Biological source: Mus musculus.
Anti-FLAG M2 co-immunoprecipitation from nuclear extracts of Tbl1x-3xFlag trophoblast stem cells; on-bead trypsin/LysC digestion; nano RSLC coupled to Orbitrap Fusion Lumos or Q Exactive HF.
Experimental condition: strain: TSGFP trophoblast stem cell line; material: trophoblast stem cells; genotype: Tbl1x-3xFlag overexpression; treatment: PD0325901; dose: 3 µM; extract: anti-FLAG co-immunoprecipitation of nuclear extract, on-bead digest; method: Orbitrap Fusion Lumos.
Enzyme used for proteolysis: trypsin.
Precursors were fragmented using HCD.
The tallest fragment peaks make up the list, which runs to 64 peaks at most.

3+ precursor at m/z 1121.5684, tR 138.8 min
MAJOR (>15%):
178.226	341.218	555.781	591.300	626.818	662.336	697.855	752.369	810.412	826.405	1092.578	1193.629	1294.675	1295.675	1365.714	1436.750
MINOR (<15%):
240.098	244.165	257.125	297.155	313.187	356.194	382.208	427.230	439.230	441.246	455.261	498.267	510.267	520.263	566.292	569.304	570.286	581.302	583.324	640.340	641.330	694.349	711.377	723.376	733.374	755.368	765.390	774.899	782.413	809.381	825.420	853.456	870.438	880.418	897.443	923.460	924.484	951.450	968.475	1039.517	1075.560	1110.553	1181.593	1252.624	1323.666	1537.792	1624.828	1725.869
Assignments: 244.165 y2 +PK, 341.218 y3 +P, 455.261 y4 +N, 583.324 y5 +Q, 711.377 y6 +Q, 356.194 y6++, 782.413 y7 +A, 853.456 y8 +A, 427.230 y8++, 924.484 y9 +A, 498.267 y10++ +A, 1092.578 y11 +P, 1193.629 y12 +T, 1294.675 y13 +T, 1365.714 y14 +A, 1436.750 y15 +A, 1537.792 y16 +T, 1624.828 y17 +S, 1725.869 y18 +T, 313.187 b3 +LAQ, 441.246 b4 +Q, 569.304 b5 +Q, 640.340 b6 +A, 755.368 b7 +N(deam), 826.405 b8 +A, 897.443 b9 +A, 968.475 b10 +A, 1039.517 b11 +A, 1110.553 b12 +A, 1181.593 b13 +A, 1252.624 b14 +A, 1323.666 b15 +A, 566.292 y5-NH3, 694.349 y6-NH3, 765.390 y7-NH3, 1075.560 y11-NH3, 1295.675 y30-H2O++, 809.381 b8-NH3, 880.418 b9-NH3, 951.450 b10-NH3, 257.125 internal QQ, 382.208 internal PAAAA, 510.267 internal PAAAAQ
Peptide candidates: {"LAQQQAN(deam)AAAAAAAAAATATSTAATTPAAAAQQNPPK": "75%", "LAQQQ(deam)ANAAAAAAAAAATATSTAATTPAAAAQQNPPK": "20%"}
Same sequence; the site is what is uncertain.
Species: Mus musculus